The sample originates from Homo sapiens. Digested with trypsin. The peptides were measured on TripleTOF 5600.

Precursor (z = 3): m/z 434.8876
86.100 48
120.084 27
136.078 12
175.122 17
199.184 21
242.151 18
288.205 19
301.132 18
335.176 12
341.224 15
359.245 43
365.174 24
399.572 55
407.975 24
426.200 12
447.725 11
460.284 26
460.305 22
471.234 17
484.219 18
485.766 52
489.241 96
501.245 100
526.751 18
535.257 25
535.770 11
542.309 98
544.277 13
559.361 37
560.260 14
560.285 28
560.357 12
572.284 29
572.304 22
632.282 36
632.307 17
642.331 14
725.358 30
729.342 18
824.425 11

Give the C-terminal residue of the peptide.
Arginine, written R.

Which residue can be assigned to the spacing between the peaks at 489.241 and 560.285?
Taking the difference yields 71.044, in agreement with alanine (A), residue mass 71.037.

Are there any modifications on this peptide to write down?
None to report.

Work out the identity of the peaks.
86.100 (imm L/I); 175.122 (y_1); 242.151 (b_2); 341.224 (b_3); 471.234 (y_4-H2O); 489.241 (y_4); 560.285 (y_5); 642.331 (b_5); 725.358 (b_6-H2O)

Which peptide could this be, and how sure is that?
LQVWDTAGQER (very strong, 99%)

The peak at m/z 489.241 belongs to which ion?
For m/z 489.241, the assignment is y_4: the last 4 residues (GQER), charge 1+.

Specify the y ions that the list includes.
y1, y4 and y5.

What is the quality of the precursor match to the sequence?
m/z (calc) = 434.8861; error = +3.5 ppm.